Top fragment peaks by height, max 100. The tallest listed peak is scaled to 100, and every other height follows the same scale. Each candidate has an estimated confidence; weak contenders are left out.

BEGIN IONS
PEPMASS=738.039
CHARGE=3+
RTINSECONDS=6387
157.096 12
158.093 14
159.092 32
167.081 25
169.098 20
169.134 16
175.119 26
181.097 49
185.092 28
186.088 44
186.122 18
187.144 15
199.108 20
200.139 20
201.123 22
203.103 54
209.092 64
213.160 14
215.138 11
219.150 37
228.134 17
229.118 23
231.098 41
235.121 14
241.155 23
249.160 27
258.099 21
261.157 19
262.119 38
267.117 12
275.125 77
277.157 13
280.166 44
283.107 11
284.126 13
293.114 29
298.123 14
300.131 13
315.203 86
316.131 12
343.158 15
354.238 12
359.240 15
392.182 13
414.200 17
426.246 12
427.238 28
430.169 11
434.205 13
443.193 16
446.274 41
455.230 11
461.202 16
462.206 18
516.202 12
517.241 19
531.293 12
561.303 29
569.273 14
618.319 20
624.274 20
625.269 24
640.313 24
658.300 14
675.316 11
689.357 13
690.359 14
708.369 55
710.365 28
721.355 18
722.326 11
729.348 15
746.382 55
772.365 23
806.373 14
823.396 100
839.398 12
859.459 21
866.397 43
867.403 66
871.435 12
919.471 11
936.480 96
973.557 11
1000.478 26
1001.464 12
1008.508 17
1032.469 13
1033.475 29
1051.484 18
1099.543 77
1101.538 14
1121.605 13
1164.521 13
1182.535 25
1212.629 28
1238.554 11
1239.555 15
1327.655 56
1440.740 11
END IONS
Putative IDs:
  EPVFNANIDLYLDFDK[Carbamidomethyl]NK - 85%
Modified residues: carbamidomethylation on K16
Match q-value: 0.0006
Order taken from the database: E1-N7, N17-K18
Interpreted peaks: y6+ (823.396), y7+ (936.480), y8+ (1099.543), b2-H2O+ (209.092), y10+ (1327.655), y5+ (708.369), y3+ (446.274), y4+ (561.303), y9+ (1212.629), b9+ (1000.478), b6-H2O+ (640.313), b7+ (772.365), a2+ (199.108), y2+ (261.157), internal-ANID (414.200), y5-H2O+ (690.359), b5-H2O+ (569.273), y6-NH3+ (806.373), internal-NAN (300.131), internal-DLY (392.182), y11+ (1440.740), b4-H2O+ (455.230)

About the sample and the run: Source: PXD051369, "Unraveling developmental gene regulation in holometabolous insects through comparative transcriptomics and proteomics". In terms of species, the sample is from Bombyx mori. Sample details: material: whole animal; time: egg, freshly laid (white); stage: egg. Digestion protease: trypsin. Spectra were acquired by HCD fragmentation; the instrument was Orbitrap Exploris 480.